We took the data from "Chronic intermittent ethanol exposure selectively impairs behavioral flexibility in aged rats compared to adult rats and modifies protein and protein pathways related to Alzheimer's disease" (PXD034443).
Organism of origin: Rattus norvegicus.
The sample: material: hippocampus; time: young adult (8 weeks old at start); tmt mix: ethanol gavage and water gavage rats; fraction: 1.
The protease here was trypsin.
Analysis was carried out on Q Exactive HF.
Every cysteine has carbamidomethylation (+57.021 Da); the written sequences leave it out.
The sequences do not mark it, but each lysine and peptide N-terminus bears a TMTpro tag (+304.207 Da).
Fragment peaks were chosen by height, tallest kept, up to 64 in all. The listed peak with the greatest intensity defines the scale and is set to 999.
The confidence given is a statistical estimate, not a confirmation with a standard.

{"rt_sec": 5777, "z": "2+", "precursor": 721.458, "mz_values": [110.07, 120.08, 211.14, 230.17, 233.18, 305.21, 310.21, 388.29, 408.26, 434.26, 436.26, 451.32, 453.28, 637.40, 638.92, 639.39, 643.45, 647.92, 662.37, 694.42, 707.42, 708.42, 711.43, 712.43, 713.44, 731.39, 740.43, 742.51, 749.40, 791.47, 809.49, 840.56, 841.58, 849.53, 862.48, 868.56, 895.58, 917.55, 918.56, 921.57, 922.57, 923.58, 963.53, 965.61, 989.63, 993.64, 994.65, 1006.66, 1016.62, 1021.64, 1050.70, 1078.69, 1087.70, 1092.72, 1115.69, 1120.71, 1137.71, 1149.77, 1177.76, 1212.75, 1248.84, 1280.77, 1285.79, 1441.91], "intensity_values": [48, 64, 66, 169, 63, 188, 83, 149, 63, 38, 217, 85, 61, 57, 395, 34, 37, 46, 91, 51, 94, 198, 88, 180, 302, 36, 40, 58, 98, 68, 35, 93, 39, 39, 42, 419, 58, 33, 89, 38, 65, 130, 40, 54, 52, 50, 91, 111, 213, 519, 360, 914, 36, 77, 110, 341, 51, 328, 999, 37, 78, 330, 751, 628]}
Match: MKPLVVF - very likely, 95%
Calculated monoisotopic mass: 1440.9024 Da
Cleavages seen: 6 of 6
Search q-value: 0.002
Source protein: UMP-CMP kinase (Cmpk1, Q4KM73)
Residues: 1-7
Taxon: Rattus norvegicus
Precursor neutral mass: 1440.901 Da
Residues whose order the peaks leave open: none
Fragment ions:
120.08: immonium F
305.21: tag ion
310.21: internal PLV
408.26: a1
436.26: b1
638.92: b6++
643.45: internal KPL
742.51: internal KPLV
840.56: a2
868.56: b2
965.61: b3
989.63: y6-NH3
1006.66: y6
1050.70: a4
1078.69: b4
1149.77: a5
1177.76: b5
1441.91: parent